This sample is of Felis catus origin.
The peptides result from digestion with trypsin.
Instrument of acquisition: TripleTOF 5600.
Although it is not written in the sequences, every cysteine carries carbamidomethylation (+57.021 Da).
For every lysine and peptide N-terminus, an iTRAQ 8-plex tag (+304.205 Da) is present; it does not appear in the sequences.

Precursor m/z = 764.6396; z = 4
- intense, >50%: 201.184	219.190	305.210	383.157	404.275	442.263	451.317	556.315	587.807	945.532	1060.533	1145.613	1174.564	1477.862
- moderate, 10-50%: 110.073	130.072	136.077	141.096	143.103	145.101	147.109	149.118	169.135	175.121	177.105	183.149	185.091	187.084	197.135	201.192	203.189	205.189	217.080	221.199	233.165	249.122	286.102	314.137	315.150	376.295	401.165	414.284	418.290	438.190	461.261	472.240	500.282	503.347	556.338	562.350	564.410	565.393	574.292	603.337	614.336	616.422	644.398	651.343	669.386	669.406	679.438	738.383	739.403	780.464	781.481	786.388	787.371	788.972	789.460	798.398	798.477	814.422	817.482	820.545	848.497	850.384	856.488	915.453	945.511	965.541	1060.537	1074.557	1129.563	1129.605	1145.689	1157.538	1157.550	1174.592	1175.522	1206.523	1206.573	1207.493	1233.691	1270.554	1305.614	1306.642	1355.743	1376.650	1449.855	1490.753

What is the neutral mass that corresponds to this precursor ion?
By the relation M = (m/z − 1.00728) × 4, M is 3054.529 Da.

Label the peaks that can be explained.
110.073 -> immonium H, 414.284 -> a1, 451.317 -> y1, 556.315 -> b2, 564.410 -> y2, 669.406 -> b3, 679.438 -> y3, 780.464 -> y4, 945.511 -> b5, 1060.537 -> b6, 1129.563 -> b18-H2O++, 1157.550 -> b7-NH3, 1174.592 -> b7, 1305.614 -> b8, 1376.650 -> b9

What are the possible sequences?
  HNLFEDNMALPSESVSSLTDLK (probable)

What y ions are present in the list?
y1, y2, y3 and y4.

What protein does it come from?
Niban 1/2/3 domain-containing protein (NIBAN1, A0ABI7WMA9), residues 566 to 587.

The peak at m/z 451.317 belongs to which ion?
The peak at m/z 451.317 is the ion y1, which here means the last residue (K), charge 1+.